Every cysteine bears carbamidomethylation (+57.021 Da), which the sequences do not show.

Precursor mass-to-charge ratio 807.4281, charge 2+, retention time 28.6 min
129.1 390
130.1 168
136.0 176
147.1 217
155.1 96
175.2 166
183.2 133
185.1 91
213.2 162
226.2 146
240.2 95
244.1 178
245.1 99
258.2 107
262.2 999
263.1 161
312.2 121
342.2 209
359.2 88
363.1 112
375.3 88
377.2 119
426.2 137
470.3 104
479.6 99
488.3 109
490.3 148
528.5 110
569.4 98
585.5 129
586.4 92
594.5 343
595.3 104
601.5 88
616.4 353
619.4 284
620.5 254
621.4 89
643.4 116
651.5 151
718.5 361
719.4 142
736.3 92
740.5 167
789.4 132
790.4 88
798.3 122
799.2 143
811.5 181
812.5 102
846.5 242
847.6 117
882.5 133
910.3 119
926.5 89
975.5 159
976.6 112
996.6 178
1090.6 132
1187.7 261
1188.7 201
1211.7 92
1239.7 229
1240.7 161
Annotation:
262.2	y2
129.1	y1-H2O
1239.7	b11
147.1	y1
811.5	b7
244.1	y2-H2O
996.6	b9
740.5	b6
1240.7	b11 M+1
882.5	b8
812.5	b7 M+1
1211.7	a11
375.3	y3
Peptide: LREEVLAANNEIDK
Match confidence: 99%
PTMs: none
Mass error: -0.2 ppm
Explained intensity: 29%
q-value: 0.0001
Observed mass: 1612.842 Da

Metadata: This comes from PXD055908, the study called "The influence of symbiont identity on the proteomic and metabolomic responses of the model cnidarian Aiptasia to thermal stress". The sample was obtained from Exaiptasia diaphana. Recorded for this sample: material: host tissue fraction (symbionts removed). Enzymatic digestion was performed using trypsin. The instrument was Orbitrap Fusion Lumos, and the fragmentation method was HCD. Fragment m/z values are accurate only to about 0.5.